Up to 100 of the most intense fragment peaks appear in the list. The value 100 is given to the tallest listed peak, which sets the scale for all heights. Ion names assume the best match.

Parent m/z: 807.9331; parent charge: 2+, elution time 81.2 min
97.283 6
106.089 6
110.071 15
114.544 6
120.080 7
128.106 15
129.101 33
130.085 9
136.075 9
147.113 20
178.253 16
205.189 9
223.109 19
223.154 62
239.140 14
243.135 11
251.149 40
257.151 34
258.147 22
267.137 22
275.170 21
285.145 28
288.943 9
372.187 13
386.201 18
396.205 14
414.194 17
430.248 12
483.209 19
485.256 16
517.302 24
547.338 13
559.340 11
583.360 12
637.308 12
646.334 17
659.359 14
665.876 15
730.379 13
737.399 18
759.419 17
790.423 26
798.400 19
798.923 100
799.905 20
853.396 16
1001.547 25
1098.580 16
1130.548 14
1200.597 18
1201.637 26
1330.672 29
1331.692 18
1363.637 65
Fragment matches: 128.106 (a1), 129.101 (y1-H2O), 130.085 (y1-NH3), 147.113 (y1), 243.135 (internal LE), 257.151 (a2), 258.147 (y2-NH3), 267.137 (b2-H2O), 275.170 (y2), 285.145 (b2), 386.201 (y3-H2O), 414.194 (b3), 483.209 (b4-H2O), 485.256 (internal LELE), 517.302 (y4), 646.334 (y5), 665.876 (y11^2), 730.379 (y12^2), 759.419 (y6), 798.923 (parent-H2O^2), 1001.547 (y8), 1098.580 (b9)
Candidate peptides:
#1 (ac)-LEESLNKLELEQK (fairly confident)
Chemical formula: C70H119N17O26
Mass error: +0.3 ppm
Backbone bonds with an ion: 9 of 12
Observed mass: 1613.852 Da
Residues the ladder does not order: S4-L5, N6-K7, L10-E11

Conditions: Sample details: organism: Saccharomyces cerevisiae. The peptides result from digestion with trypsin. The method of fragmentation was HCD.